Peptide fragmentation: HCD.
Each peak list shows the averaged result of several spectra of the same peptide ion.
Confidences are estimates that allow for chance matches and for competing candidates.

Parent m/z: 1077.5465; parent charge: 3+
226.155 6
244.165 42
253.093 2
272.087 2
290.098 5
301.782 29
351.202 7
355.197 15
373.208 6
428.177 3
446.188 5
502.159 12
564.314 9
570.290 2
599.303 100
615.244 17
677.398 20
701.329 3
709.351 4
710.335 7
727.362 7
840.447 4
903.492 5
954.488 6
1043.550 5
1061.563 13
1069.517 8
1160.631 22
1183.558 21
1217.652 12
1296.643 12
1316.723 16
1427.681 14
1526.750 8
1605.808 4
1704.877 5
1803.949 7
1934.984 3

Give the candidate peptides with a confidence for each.
IVVHDLPESAVGVSSDVVMLNDNLQPEEPK [almost certain, 99%]

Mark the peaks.
- y5, 599.303
- y2, 244.165
- b11, 1160.631
- y10, 1183.558
- b6, 677.398
- b13, 1316.723
- y3-H2O, 355.197
- y12, 1427.681
- b10, 1061.563
- b12, 1217.652
- y11, 1296.643
- b5, 564.314
- y13, 1526.750
- y9, 1069.517
- b18, 1803.949
- y6-NH3, 710.335
- y6, 727.362
- y8, 954.488
- y3, 373.208
- y2-H2O, 226.155
- internal-SSD, 290.098
- b10-H2O, 1043.550
- b17, 1704.877
- b8, 903.492
- b16, 1605.808
- y6-H2O, 709.351
- y7, 840.447
- b19, 1934.984
- internal-SSD-H2O, 272.087
- internal-HD, 253.093

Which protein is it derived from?
Translocation and assembly module subunit TamB (tamB, P39321), residues 991 to 1020.

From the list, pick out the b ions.
b5, b6, b8, b10, b11, b12, b13, b16, b17, b18 and b19.